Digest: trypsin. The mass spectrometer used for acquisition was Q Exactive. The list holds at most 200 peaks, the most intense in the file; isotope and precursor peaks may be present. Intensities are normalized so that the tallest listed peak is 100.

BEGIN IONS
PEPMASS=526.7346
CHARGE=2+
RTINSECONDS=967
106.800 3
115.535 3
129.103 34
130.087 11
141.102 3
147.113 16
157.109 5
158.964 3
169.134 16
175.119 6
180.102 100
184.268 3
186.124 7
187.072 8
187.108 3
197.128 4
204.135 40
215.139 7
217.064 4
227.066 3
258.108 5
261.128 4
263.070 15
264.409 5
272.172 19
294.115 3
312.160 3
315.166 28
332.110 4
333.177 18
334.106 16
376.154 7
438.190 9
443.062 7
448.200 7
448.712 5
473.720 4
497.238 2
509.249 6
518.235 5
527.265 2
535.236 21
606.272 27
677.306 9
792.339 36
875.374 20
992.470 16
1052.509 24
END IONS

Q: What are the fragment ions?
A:
- 204.135: y2
- 792.339: y8
- 129.103: y1-H2O
- 315.166: y3-H2O
- 606.272: y6
- 535.236: y5
- 875.374: y9-CH4SO
- 333.177: y3
- 147.113: y1
- 334.106: int(M[Oxidation]DA)
- 130.087: y1-NH3
- 677.306: y7
- 376.154: b3
- 448.200: y4
- 186.124: y2-H2O
- 258.108: int(DAA)
- 518.235: b5
- 261.128: b2
- 197.128: b2-CH4SO
- 332.110: int(SDE)
- 187.108: y2-NH3

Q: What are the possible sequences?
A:
  IM[Oxidation]DAASDEGK (almost certain, 99%)

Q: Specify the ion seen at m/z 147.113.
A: m/z 147.113 is due to y1, that is, the last residue (K), charge 1+.

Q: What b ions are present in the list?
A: b2, b3 and b5.